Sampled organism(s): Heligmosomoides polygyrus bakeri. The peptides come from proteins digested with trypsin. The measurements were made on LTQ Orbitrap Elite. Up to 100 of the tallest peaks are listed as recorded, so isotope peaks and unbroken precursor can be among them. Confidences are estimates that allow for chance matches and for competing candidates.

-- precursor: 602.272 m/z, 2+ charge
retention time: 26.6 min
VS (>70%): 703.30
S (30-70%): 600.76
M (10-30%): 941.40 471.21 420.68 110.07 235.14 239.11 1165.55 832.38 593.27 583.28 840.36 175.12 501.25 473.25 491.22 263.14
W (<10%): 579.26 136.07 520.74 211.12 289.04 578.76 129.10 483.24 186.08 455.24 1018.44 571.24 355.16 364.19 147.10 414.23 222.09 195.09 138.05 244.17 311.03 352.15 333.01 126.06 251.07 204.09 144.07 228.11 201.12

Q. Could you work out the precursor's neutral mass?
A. Computed: 1202.529 Da. Method: (m/z − 1.00728) × 2.

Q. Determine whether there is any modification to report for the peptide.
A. Negative.

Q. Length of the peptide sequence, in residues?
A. It contains 10 residues.

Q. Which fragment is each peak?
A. 110.07 (immonium H), 136.07 (immonium Y), 175.12 (y1), 201.12 (int VT), 211.12 (int TH-CO), 235.14 (a2), 239.11 (int TH), 263.14 (b2), 352.15 (y6^2+), 364.19 (b3), 420.68 (y7^2+), 471.21 (y8^2+), 473.25 (a4), 483.24 (b4-H2O), 491.22 (y4), 501.25 (b4), 520.74 (y9^2+), 593.27 (p-H2O^2+), 703.30 (y6), 840.36 (y7), 941.40 (y8)

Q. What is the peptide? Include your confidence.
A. YVTHPDSNDR [0.99]

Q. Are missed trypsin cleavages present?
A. None present.